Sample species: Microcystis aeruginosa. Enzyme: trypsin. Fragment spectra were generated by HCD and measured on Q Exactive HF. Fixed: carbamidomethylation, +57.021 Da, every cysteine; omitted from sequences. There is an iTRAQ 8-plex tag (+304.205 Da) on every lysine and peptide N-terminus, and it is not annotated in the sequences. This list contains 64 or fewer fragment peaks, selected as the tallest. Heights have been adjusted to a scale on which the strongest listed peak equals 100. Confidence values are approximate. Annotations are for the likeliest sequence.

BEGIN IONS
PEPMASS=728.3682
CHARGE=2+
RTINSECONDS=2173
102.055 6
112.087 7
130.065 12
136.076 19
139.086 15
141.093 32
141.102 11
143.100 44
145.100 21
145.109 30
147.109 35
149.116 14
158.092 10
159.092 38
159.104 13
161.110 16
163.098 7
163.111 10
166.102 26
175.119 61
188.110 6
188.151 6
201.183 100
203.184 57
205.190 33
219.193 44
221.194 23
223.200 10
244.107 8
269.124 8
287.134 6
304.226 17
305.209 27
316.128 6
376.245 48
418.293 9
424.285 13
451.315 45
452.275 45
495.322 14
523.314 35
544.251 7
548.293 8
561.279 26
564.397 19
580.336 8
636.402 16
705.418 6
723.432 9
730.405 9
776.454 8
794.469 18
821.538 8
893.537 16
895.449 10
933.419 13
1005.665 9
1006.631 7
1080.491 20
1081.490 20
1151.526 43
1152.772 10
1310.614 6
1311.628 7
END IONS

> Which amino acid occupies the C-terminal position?
R = arginine.

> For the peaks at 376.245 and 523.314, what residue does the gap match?
A difference of 147.069 is observed; it matches phenylalanine (F), residue mass 147.068.

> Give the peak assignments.
y1 (175.119); y4 (561.279); y7 (933.419); y8 (1080.491); b1 (376.245); b2 (523.314); b3 (580.336); b5 (895.449); y1-NH3 (158.092); y2-NH3 (287.134); y4-NH3 (544.251); a2 (495.322); E immonium (102.055); R-NH3 immonium (112.087); W immonium (159.092); cleaved tag (305.209); y8 isotope (1081.490)

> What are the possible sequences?
AFGWEWAER [very strong, 98%]

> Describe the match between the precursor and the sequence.
The theoretical value, m/z 728.3698, yields a relative error of -2.1 ppm.

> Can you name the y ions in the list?
y1, y4, y7 and y8.